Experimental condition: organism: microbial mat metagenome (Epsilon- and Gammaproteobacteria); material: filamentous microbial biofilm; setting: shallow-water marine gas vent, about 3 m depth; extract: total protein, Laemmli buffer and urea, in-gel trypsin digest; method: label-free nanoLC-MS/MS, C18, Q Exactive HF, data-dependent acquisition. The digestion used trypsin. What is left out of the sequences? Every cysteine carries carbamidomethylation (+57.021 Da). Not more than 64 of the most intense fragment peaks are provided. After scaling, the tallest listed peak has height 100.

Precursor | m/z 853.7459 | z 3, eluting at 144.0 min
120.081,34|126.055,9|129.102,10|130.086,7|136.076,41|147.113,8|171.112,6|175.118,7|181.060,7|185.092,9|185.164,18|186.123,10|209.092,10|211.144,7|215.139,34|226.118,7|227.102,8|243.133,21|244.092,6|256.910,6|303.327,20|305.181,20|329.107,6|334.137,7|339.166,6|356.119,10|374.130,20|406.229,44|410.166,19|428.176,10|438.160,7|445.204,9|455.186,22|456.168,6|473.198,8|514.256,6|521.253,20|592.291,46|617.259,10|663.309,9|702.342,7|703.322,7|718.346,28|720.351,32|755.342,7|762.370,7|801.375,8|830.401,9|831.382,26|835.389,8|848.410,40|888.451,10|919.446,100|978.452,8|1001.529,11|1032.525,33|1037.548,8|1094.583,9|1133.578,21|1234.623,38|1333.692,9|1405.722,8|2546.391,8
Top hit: GDNSVGEFYSVAVTTLAQQADTGTK [almost certain, 99%]
Modified residues: none
Formula: C109H171N29O42
Monoisotopic mass: 2558.2136 Da
Mass error: +0.9 ppm
Share of listed intensity explained: 67%
Fragment ions: y1 +K (147.11), y3 +GT (305.18), y4 +T (406.23), y5 +D (521.25), y6 +A (592.29), y7 +Q (720.35), y8 +Q (848.41), y9 +A (919.45), y10 +L (1032.53), y11 +T (1133.58), y12 +T (1234.62), y13 +V (1333.69), b4 (374.13), b5 +V (473.20), y1-H2O (129.10), y1-NH3 (130.09), y7-H2O (702.34), y7-NH3 (703.32), y8-H2O (830.40), y8-NH3 (831.38), b4-H2O (356.12), b5-H2O (455.19), b5-NH3 (456.17), a5 (445.20), int(VA) (171.11), int(TL) (215.14), int(GEF) (334.14), F immonium (120.08), Y immonium (136.08)